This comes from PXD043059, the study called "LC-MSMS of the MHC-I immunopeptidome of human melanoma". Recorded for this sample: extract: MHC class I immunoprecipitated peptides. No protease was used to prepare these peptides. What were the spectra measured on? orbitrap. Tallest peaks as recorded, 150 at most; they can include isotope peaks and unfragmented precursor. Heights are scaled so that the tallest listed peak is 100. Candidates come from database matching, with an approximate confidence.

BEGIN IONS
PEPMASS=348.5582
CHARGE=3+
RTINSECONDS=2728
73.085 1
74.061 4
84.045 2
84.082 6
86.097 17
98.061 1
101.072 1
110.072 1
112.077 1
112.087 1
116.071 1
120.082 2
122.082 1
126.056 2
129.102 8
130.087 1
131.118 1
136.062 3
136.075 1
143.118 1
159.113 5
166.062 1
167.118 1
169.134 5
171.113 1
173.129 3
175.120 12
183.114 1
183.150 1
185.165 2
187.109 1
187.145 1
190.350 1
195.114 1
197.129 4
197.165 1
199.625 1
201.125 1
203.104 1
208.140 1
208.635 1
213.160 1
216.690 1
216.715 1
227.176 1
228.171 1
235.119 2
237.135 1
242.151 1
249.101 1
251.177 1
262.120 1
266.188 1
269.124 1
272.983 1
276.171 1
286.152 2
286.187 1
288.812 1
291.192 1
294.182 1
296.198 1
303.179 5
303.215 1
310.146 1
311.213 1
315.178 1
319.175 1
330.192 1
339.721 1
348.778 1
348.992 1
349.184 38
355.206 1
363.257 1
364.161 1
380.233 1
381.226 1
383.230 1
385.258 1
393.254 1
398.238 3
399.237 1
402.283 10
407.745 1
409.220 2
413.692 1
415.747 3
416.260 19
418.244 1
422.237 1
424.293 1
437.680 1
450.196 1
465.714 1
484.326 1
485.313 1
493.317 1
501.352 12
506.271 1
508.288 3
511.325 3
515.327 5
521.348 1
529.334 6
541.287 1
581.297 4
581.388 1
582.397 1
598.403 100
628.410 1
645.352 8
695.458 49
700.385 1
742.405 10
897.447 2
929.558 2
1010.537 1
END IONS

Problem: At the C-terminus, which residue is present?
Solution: R, arginine.

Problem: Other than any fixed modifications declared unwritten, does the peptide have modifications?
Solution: Modifications to report: none.

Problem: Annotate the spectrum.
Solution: 175.120 is y1 +R; 303.179 is y2 +Q; 416.260 is y3 +L; 208.635 is y3²⁺; 515.327 is y4 +V; 529.334 is b5; 628.410 is b6 +V; 286.152 is y2-NH3; 311.213 is b3-H2O; 398.238 is b4-H2O; 199.625 is b4-H2O²⁺; 511.325 is b5-H2O; 74.061 is Imm-T; 84.045 is Imm-Q-NH3; 84.082 is Imm-K-NH3; 86.097 is Imm-L/I; 101.072 is Imm-Q; 112.087 is Imm-R-NH3

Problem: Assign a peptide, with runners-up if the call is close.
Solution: KTVSLVLQR (confidence 98%)